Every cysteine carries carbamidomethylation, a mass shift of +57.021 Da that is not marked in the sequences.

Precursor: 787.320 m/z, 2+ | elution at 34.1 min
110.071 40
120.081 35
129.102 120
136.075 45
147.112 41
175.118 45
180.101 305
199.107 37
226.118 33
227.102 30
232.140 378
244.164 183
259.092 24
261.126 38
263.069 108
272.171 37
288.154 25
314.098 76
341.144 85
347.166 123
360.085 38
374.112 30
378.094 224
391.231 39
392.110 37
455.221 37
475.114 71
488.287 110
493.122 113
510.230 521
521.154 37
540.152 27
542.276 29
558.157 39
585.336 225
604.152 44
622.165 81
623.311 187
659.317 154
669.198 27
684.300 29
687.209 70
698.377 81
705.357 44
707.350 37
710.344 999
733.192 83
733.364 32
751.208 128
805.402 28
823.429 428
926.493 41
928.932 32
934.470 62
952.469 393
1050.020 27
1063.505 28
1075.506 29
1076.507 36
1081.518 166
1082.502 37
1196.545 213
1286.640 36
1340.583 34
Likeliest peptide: DDM[Oxidation]DEEISIYDGR 99%
PTMs: oxidation on M3; Formula: C63H96N16O29S; Monoisotopic mass: 1572.6250 Da; Intensity explained: 67%; Cleavages seen: 10 of 12; From protein: Calmegin (CLGN, O14967); Taxon: Homo sapiens; Observed mass: 1572.625 Da
Marked peaks: imm. Y = 136.08 | y1 = 175.12 | y2 = 232.14 | int EE = 259.09 | int DM[Oxidation] = 263.07 | b3-CH4SO = 314.10 | y3 = 347.17 | b3-H2O = 360.09 | b3 = 378.09 | int M[Oxidation]DE = 392.11 | b4-H2O = 475.11 | b4 = 493.12 | y4 = 510.23 | int M[Oxidation]DEE = 521.15 | b5-H2O = 604.15 | b5 = 622.17 | y5 = 623.31 | b6-CH4SO = 687.21 | y6 = 710.34 | b6-H2O = 733.19 | b6 = 751.21 | y7 = 823.43 | y8 = 952.47 | y9-H2O = 1063.51 | y9 = 1081.52 | y10 = 1196.55

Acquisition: The material is from Homo sapiens. Proteolysis was carried out with trypsin. The method of fragmentation was HCD.